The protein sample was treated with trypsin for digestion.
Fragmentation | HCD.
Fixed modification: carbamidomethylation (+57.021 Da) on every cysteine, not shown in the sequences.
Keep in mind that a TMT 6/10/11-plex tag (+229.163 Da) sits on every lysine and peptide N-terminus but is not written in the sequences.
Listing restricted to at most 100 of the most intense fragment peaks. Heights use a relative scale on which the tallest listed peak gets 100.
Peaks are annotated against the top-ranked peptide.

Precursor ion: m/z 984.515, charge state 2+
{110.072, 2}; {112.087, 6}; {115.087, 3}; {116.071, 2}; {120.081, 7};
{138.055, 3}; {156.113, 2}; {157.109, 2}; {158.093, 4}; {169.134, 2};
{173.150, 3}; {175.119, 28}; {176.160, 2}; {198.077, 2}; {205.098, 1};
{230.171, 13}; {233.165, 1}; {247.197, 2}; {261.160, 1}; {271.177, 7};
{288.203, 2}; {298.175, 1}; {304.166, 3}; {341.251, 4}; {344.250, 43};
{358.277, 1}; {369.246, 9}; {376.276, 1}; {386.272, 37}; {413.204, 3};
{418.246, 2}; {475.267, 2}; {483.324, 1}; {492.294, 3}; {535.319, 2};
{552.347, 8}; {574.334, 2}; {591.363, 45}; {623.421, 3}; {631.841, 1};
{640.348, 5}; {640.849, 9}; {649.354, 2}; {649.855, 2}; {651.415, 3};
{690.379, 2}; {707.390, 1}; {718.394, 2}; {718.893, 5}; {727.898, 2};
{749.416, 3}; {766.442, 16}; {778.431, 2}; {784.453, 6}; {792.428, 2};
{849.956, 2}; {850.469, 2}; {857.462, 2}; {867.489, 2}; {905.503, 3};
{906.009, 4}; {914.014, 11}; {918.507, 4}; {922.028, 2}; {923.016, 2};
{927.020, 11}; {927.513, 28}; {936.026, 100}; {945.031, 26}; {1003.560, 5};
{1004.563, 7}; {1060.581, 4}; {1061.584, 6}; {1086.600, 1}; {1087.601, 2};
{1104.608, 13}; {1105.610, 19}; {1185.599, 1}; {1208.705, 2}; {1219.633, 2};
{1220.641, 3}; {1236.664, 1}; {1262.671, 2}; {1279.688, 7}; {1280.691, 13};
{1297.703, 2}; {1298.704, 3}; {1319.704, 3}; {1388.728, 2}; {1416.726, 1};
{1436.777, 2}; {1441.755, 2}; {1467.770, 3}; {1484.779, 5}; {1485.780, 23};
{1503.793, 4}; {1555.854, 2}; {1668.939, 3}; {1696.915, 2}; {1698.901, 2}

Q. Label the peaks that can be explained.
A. 175.119 is y1 +R | 288.203 is y2 +L | 492.294 is y4 +GF | 591.363 is y5 +V | 1003.560 is y9 | 1104.608 is y10 +T | 1219.633 is y11 +D | 386.272 is b1 +R | 483.324 is b2 +P | 157.109 is y1-H2O | 158.093 is y1-NH3 | 271.177 is y2-NH3 | 418.246 is y3-NH3 | 475.267 is y4-NH3 | 574.334 is y5-NH3 | 1086.600 is y10-H2O | 1484.779 is y14-H3PO4 | 552.347 is b3-H3PO4 | 651.415 is b4-H3PO4 | 766.442 is b5-H3PO4 | 867.489 is b6-H3PO4 | 1279.688 is b10-H3PO4 | 640.348 is b10-H3PO4²⁺ | 718.394 is b12-H3PO4²⁺ | 358.277 is a1 | 298.175 is internal TPV | 304.166 is internal VGF | 413.204 is internal VDTP | 112.087 is imm(R-NH3) | 120.081 is imm(F) | 230.171 is intact tag | 1220.641 is y11 M+1

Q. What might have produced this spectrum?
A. RPS[Phospho]VDTPVTDVGFLR
Confidence in the match: 99%

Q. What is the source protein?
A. Brain-enriched guanylate kinase-associated protein (Begain, Q68EF6), residues 244 to 258.

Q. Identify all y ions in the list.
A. y1, y2, y4, y5, y9, y10 and y11.

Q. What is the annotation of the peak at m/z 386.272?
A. m/z 386.272 corresponds to b1, i.e. the first residue (R), charge 1+.